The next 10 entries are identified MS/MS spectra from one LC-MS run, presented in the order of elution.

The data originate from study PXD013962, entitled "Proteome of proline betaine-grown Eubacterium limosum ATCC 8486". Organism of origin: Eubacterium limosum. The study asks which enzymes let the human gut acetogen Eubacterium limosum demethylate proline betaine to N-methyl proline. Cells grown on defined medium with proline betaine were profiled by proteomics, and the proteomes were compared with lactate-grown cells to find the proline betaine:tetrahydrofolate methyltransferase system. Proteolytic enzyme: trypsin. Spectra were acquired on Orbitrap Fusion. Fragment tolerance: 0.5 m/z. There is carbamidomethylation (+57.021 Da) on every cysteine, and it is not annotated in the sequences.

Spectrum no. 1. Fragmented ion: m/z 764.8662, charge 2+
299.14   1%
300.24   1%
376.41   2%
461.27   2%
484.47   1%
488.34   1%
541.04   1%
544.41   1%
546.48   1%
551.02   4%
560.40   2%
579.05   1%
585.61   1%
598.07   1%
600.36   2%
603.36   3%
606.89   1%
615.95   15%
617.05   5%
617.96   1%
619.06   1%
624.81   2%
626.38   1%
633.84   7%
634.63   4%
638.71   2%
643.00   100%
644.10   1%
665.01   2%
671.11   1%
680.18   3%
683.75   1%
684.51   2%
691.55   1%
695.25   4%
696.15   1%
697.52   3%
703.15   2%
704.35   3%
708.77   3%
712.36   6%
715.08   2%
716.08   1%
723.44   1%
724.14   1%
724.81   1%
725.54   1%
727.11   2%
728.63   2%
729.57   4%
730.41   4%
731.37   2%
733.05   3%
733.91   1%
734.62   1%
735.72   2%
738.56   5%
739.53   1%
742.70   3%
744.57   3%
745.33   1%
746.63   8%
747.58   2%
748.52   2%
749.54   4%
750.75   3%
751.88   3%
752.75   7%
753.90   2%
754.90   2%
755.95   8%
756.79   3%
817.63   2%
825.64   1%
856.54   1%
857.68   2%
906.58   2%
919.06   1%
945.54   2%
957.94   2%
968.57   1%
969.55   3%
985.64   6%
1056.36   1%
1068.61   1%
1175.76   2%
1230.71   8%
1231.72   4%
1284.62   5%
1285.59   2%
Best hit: LMPSN[Deamidated]QCHVTNVK, 0.95
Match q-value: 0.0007 | Source protein: Propanediol dehydratase (pduC, A0AAC9QSZ4) | Organism: Eubacterium limosum | Order not fixed by the main ion series: L1-M2, P3-S4, V9-K13
Fragment assignments: {"551.02": "y(9)(2+)", "560.40": "y(5)", "643.00": "y(11)(2+)", "697.52": "y(6)", "755.95": "p-18(2+)", "857.68": "y(7)", "969.55": "b(8)", "985.64": "y(8)", "1284.62": "y(11)", "1285.59": "y(11) isotope"}

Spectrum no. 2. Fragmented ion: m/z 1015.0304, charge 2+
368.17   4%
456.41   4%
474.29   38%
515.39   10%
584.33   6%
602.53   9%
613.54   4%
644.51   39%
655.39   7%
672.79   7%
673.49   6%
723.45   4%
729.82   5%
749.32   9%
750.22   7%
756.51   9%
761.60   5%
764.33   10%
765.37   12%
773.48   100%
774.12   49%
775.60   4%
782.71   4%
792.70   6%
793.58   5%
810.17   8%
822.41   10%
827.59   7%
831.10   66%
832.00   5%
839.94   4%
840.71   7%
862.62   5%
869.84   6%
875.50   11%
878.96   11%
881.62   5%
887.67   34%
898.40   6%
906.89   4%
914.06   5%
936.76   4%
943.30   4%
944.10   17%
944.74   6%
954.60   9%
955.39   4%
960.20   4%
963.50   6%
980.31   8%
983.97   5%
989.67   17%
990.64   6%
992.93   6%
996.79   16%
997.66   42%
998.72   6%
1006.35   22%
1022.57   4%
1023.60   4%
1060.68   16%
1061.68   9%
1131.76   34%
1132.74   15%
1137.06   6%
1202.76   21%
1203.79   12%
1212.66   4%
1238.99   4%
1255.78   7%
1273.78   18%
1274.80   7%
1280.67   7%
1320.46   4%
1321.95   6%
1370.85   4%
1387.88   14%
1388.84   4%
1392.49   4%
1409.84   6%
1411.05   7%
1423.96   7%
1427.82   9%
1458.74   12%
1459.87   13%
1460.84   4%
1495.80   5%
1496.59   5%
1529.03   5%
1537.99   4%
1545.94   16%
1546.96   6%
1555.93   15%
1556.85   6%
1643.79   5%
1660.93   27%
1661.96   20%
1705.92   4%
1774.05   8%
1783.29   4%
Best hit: AAILN[Deamidated]SANAAAANTTAKPETK, 0.99
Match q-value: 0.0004 | Source protein: Cell division protein FtsZ (ftsZ, A0AAC9QXG7) | Organism: Eubacterium limosum | Order not fixed by the main ion series: P18-K21
Fragment assignments: {"474.29": "y(4)", "602.53": "y(5)", "673.49": "y(6)", "756.51": "b(8)", "773.48": "y(16)(2+)", "827.59": "b(9)", "831.10": "y(17)(2+)", "875.50": "y(8)", "881.62": "b(10)-17", "887.67": "y(18)(2+)", "944.10": "y(19)(2+)", "989.67": "y(9)", "990.64": "y(9) isotope", "1006.35": "p-18(2+)", "1022.57": "b(12)-18", "1060.68": "y(10)", "1061.68": "y(10) isotope", "1131.76": "y(11)", "1132.74": "y(11) isotope", "1202.76": "y(12)", "1203.79": "y(12) isotope", "1273.78": "y(13)", "1274.80": "y(13) isotope", "1370.85": "y(14)-17", "1387.88": "y(14)", "1388.84": "y(14) isotope", "1409.84": "b(16)-18", "1427.82": "b(16)", "1458.74": "y(15)", "1459.87": "y(15) isotope", "1537.99": "b(17)-18", "1545.94": "y(16)", "1546.96": "y(16) isotope", "1555.93": "b(17)", "1556.85": "b(17) isotope", "1660.93": "y(17)", "1661.96": "y(17) isotope", "1774.05": "y(18)"}

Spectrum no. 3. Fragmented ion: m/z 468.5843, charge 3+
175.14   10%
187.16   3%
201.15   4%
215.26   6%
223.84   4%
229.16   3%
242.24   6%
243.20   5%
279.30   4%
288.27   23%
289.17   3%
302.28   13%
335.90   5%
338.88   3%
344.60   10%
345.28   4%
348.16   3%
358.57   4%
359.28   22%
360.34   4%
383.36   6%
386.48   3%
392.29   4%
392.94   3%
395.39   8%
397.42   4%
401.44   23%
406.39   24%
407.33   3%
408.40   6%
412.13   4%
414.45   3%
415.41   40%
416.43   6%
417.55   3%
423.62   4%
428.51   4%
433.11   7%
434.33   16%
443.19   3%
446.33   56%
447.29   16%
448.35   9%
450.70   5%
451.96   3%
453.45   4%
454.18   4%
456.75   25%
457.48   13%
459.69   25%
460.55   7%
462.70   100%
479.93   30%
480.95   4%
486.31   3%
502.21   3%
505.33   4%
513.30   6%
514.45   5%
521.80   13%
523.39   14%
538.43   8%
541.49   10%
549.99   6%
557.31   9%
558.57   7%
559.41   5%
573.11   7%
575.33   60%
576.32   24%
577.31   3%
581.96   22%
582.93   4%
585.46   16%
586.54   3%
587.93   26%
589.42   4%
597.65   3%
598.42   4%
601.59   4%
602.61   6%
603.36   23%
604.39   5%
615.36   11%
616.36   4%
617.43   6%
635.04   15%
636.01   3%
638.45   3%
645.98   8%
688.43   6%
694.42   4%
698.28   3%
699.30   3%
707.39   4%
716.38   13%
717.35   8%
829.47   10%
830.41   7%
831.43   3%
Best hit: IKEN[Deamidated]ETLESALR, 0.95
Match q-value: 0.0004 | Source protein: Small ribosomal subunit protein bS21 (rpsU, A0A0U3GC77) | Organism: Eubacterium limosum | Order not fixed by the main ion series: I1-K2, E3-N4
Fragment assignments: {"175.14": "y(1)", "242.24": "b(2)", "288.27": "y(2)", "344.60": "y(6)(2+)", "359.28": "y(3)", "360.34": "y(3) isotope", "395.39": "y(7)(2+)", "406.39": "b(7)-18(2+)", "415.41": "b(7)(2+)", "446.33": "y(4)", "447.29": "y(4) isotope", "459.69": "y(8)(2+)", "462.70": "p-18(3+)", "479.93": "b(8)(2+)", "486.31": "b(4)", "523.39": "b(9)(2+)", "557.31": "y(5)-18", "575.33": "y(5)", "576.32": "y(5) isotope", "581.96": "y(10)(2+)", "615.36": "b(5) or b(11)(2+)", "688.43": "y(6)", "716.38": "b(6)", "717.35": "b(6) isotope", "829.47": "b(7)", "830.41": "b(7) isotope"}

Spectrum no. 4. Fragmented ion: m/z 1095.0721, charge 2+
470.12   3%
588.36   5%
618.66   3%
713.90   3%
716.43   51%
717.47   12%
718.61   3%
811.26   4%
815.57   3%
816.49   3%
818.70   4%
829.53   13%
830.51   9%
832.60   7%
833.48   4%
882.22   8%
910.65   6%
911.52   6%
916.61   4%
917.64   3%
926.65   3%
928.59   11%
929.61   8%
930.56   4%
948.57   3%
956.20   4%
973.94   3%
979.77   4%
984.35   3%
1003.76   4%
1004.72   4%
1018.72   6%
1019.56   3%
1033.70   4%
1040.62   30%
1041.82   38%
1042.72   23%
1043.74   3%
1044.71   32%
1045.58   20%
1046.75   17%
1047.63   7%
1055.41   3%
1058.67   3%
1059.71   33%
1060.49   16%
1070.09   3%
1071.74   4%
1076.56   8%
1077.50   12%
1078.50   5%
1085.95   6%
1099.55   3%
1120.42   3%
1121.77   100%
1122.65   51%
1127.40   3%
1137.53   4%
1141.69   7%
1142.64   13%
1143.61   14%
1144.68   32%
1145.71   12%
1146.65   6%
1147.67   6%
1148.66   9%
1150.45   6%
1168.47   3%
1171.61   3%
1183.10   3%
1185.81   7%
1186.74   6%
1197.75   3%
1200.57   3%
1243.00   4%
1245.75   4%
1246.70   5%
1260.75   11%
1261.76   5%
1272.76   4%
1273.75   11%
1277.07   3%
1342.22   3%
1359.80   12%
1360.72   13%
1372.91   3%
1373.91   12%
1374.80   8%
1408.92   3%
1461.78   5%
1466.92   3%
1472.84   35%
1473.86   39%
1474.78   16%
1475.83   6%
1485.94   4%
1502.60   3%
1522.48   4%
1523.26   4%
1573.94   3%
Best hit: VKEEEVTTSSGIVLPGSAQEK via the M+1 peak, 0.90
Order not fixed by the main ion series: V1-E5, V6-T7, S10-G11, P15-K21
Fragment assignments: {"716.43": "y(7)", "717.47": "y(7) isotope", "815.57": "b(7)", "829.53": "y(8)", "910.65": "y(9)-18", "928.59": "y(9)", "929.61": "y(9) isotope", "1041.82": "y(10)", "1042.72": "y(10) isotope", "1147.67": "b(11)", "1185.81": "y(12)", "1186.74": "y(12) isotope", "1260.75": "b(12)", "1261.76": "b(12) isotope", "1272.76": "y(13)", "1359.80": "b(13)", "1373.91": "y(14)", "1374.80": "y(14) isotope", "1472.84": "b(14)", "1473.86": "b(14) isotope", "1573.94": "y(16)"}

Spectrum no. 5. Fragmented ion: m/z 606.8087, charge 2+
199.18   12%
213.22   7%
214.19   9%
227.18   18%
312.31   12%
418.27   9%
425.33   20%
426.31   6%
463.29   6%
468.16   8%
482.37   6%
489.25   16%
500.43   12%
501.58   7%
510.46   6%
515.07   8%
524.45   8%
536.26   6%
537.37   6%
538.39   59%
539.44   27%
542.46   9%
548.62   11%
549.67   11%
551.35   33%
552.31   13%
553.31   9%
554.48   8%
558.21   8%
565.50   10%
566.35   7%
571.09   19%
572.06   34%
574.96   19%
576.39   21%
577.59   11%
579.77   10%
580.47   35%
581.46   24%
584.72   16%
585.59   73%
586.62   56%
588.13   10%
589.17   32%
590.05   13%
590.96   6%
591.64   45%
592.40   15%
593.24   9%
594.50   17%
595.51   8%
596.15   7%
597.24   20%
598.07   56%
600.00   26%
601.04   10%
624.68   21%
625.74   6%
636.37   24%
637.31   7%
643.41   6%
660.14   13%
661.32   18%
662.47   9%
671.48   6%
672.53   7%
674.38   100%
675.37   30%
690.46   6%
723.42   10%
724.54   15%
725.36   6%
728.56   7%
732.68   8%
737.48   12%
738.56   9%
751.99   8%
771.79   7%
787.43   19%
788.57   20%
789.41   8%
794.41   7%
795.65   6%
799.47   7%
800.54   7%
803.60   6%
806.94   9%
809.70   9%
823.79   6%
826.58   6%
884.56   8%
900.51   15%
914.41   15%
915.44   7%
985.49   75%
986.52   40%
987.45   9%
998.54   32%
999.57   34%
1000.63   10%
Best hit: IIADYFADAGR via the M+1 peak, 0.90
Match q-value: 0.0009 | Order not fixed by the main ion series: D8-R11
Fragment assignments: {"199.18": "a(2)", "214.19": "y(2)-18", "227.18": "b(2)", "418.27": "y(4)", "489.25": "y(5)", "558.21": "b(5)-18", "576.39": "b(5)", "597.24": "p-18(2+)", "636.37": "y(6)", "637.31": "y(6) isotope", "723.42": "b(6)", "794.41": "b(7)", "799.47": "y(7)", "914.41": "y(8)", "915.44": "y(8) isotope", "985.49": "y(9)", "986.52": "y(9) isotope"}

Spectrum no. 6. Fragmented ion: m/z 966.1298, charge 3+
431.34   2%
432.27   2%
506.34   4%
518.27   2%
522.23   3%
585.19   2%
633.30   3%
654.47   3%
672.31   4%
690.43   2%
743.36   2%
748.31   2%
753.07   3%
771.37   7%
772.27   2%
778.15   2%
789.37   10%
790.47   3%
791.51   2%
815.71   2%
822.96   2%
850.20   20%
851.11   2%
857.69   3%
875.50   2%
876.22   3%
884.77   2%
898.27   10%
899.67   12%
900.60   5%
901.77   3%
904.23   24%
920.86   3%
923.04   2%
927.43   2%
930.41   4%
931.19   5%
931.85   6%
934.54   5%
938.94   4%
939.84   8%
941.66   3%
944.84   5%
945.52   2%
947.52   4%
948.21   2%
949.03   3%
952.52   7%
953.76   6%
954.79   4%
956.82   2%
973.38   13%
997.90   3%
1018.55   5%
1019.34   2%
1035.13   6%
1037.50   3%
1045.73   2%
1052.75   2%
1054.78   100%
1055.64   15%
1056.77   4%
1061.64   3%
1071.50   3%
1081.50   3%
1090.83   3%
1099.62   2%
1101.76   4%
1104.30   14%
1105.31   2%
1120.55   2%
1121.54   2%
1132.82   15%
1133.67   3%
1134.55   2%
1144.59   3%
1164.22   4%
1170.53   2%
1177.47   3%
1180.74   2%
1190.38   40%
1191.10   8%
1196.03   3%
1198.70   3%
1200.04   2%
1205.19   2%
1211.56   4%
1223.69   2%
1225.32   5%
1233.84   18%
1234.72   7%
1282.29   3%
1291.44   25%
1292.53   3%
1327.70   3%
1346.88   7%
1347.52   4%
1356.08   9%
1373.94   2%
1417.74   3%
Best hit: SVEDSN[Deamidated]GVYFVPALAGLSAPYHDPYAR, 0.98
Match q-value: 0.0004 | Order not fixed by the main ion series: S1-V2, P12-L14, A15-A19, P20-D23, P24-R27
Fragment assignments: {"506.34": "y(4)", "633.30": "b(6)", "690.43": "b(7)", "789.37": "b(8)", "790.47": "b(8) isotope", "850.20": "y(16)(2+)", "898.27": "y(25)-18(3+)", "899.67": "y(17)(2+)", "939.84": "b(19)(2+)", "952.52": "b(9)", "973.38": "y(18)(2+)", "1018.55": "y(8)", "1054.78": "y(19)(2+)", "1104.30": "y(20)(2+)", "1132.82": "y(21)(2+)", "1190.38": "y(22)(2+)", "1198.70": "b(11)", "1233.84": "y(23)(2+)", "1291.44": "y(24)(2+)", "1356.08": "y(25)(2+)", "1417.74": "y(13)"}

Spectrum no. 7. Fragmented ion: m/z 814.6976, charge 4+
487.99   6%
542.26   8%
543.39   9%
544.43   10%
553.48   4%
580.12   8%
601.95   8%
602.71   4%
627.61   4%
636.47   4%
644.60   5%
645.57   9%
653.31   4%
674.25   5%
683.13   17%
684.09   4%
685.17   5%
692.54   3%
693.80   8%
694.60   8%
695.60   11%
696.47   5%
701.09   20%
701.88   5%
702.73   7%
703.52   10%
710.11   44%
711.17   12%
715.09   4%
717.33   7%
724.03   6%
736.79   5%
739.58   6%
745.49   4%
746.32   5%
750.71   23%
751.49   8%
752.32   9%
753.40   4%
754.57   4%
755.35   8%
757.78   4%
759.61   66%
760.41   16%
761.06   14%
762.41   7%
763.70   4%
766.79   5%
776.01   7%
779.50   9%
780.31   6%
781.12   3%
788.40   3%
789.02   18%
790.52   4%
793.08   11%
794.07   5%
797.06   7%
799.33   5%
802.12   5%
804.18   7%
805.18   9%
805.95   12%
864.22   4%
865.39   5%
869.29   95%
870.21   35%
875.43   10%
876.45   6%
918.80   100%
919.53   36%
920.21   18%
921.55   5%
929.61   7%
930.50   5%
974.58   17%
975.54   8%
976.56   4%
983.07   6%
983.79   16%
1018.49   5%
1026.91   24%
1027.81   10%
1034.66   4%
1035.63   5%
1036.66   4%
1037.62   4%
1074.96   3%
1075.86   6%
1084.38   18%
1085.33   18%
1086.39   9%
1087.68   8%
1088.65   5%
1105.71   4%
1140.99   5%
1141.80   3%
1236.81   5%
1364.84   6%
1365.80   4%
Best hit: LAMPHDPLVIDSEVLPNTILRPEIAMQIK via the M+2 peak, 0.95
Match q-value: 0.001 | Source protein: Putative restriction endonuclease domain-containing protein (B2M23_07940, A0AAC9QTM2) | Organism: Eubacterium limosum | Order not fixed by the main ion series: L1-P7, P16-L20, P22-E23, I24-K29
Fragment assignments: {"542.26": "y(14)(3+)", "543.39": "y(9)(2+)", "544.43": "b(10)(2+)", "601.95": "b(11)(2+)", "645.57": "b(12)(2+)", "703.52": "y(6)", "710.11": "b(13)(2+)", "759.61": "b(14)(2+)", "761.06": "y(20)(3+)", "762.41": "b(7)", "869.29": "y(15)(2+)", "875.43": "b(8)", "876.45": "b(8) isotope", "918.80": "y(16)(2+)", "929.61": "y(8)", "930.50": "y(8) isotope", "974.58": "b(9)", "975.54": "b(9) isotope", "1026.91": "y(18)(2+)", "1084.38": "y(19)(2+)", "1085.33": "b(20)(2+)", "1087.68": "b(10)", "1088.65": "b(10) isotope"}

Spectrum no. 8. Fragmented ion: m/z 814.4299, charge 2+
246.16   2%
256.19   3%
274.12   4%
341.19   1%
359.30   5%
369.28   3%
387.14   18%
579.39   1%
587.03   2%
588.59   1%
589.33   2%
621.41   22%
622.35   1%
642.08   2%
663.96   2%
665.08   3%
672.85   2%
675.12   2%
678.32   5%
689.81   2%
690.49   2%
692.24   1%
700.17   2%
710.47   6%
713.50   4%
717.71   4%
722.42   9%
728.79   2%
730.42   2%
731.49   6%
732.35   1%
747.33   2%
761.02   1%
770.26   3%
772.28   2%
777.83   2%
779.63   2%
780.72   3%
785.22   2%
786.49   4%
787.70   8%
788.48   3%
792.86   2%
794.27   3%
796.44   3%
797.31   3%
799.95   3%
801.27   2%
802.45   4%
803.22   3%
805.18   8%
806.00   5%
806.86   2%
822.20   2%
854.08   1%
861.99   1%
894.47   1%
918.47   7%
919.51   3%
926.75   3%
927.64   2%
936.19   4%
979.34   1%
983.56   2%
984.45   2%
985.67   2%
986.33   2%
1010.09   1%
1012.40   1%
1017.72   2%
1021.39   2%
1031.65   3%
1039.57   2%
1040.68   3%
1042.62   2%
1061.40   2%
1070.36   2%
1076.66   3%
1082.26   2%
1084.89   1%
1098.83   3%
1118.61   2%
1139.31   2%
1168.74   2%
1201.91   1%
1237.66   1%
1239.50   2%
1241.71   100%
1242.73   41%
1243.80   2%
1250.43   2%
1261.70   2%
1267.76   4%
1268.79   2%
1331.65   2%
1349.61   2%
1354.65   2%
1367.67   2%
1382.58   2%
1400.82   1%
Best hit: N[Deamidated]SAIPLLDLTEVDAR, 0.95
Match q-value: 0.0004 | Source protein: 2,3,4,5-tetrahydropyridine-2,6-dicarboxylate N-acetyltransferase (dapH, A0AAC9QU90) | Organism: Eubacterium limosum | Order not fixed by the main ion series: N1-S2, P5-L6, D8-L9, D13-R15
Fragment assignments: {"256.19": "b(3)-18", "274.12": "b(3)", "359.30": "a(4)", "369.28": "b(4)-18", "387.14": "b(4)", "589.33": "y(5)", "621.41": "y(11)(2+)", "690.49": "y(6)", "710.47": "b(7)", "713.50": "y(13)(2+)", "786.49": "y(7)-17", "805.18": "p-18(2+)", "918.47": "y(8)", "919.51": "y(8) isotope", "1031.65": "y(9)", "1168.74": "b(11)", "1241.71": "y(11)", "1242.73": "y(11) isotope", "1267.76": "b(12)", "1268.79": "b(12) isotope"}

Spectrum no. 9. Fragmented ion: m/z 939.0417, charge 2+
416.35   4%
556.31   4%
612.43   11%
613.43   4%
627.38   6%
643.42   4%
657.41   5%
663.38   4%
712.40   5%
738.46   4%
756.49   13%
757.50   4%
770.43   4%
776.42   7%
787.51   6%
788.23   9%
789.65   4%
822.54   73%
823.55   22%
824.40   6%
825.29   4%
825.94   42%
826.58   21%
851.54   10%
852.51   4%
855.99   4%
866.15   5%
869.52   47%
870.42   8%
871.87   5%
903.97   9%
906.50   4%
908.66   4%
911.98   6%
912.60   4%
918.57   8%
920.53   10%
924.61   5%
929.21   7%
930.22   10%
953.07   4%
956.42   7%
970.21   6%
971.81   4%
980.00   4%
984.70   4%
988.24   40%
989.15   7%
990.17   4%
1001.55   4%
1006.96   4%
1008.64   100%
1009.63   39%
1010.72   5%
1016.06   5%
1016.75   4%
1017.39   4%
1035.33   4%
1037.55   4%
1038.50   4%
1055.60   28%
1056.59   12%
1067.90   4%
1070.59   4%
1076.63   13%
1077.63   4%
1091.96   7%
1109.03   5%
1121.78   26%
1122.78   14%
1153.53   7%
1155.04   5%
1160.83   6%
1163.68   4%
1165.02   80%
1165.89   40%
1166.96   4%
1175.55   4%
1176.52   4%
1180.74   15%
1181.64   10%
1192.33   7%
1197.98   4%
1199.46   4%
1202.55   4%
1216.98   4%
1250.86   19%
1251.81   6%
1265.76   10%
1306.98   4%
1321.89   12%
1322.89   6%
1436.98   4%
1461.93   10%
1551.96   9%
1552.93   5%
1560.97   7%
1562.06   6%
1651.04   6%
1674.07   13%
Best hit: IIVN[Deamidated]DAEIWPLPVVIGK, 0.98
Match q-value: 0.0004 | Order not fixed by the main ion series: P10-L11, P12-V13, G16-K17
Fragment assignments: {"416.35": "y(4)", "556.31": "b(5)", "612.43": "y(6)", "613.43": "y(6) isotope", "627.38": "b(6)", "738.46": "b(7)-18", "756.49": "b(7)", "757.50": "b(7) isotope", "822.54": "y(8)", "823.55": "y(8) isotope", "825.94": "y(15)(2+)", "851.54": "b(8)-18", "869.52": "b(8)", "870.42": "b(8) isotope", "930.22": "p-18(2+)", "1008.64": "y(9)", "1009.63": "y(9) isotope", "1037.55": "b(9)-18", "1038.50": "b(9)-17", "1055.60": "b(9)", "1056.59": "b(9) isotope", "1121.78": "y(10)", "1122.78": "y(10) isotope", "1250.86": "y(11)", "1251.81": "y(11) isotope", "1265.76": "b(11)", "1321.89": "y(12)", "1322.89": "y(12) isotope", "1436.98": "y(13)", "1461.93": "b(13)", "1551.96": "y(14)", "1552.93": "y(14) isotope", "1560.97": "b(14)", "1562.06": "b(14) isotope", "1651.04": "y(15)", "1674.07": "b(15)"}

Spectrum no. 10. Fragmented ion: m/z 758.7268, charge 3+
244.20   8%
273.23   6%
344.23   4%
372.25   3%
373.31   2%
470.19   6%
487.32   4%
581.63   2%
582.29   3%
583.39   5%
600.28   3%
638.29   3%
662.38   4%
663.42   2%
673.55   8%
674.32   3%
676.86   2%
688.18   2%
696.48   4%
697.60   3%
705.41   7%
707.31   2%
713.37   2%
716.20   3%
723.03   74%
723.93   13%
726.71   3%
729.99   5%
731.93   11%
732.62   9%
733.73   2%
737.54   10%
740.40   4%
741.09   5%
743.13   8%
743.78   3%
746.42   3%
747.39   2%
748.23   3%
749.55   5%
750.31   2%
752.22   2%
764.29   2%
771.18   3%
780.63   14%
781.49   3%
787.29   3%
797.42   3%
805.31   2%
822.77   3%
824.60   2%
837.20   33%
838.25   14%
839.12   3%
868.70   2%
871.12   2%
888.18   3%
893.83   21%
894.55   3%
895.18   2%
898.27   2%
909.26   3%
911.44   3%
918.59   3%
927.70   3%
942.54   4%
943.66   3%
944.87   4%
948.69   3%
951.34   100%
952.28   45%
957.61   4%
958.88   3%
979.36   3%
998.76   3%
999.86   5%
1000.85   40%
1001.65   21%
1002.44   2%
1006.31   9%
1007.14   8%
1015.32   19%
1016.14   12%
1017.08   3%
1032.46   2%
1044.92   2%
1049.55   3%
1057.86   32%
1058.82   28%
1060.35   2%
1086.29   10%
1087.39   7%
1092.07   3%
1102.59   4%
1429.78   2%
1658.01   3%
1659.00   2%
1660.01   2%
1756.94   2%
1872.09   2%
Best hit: TGNVDIITLALNMYTHGVDPK via the M+2 peak, 0.90 / TGNVDIITLALN[Deamidated]MYTHGVDPK via the M+1 peak, 0.05
Deamidation and a 13C precursor both add about 1 Da.
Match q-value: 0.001 | Order not fixed by the main ion series: A10-V18, P20-K21
Fragment assignments (best match): {"244.20": "y(2)", "273.23": "b(3)", "372.25": "b(4)", "470.19": "b(5)-17", "487.32": "b(5)", "582.29": "b(6)-18", "600.28": "b(6)", "673.55": "y(12)(2+)", "713.37": "b(7)", "729.99": "y(13)(2+)", "780.63": "y(14)(2+)", "797.42": "b(8)-17", "837.20": "y(15)(2+)", "893.83": "y(16)(2+)", "927.70": "b(9)", "951.34": "y(17)(2+)", "957.61": "b(18)(2+)", "1000.85": "y(18)(2+)", "1006.31": "b(19)-18(2+)", "1015.32": "b(19)(2+)", "1057.86": "y(19)(2+)", "1086.29": "y(20)(2+)"}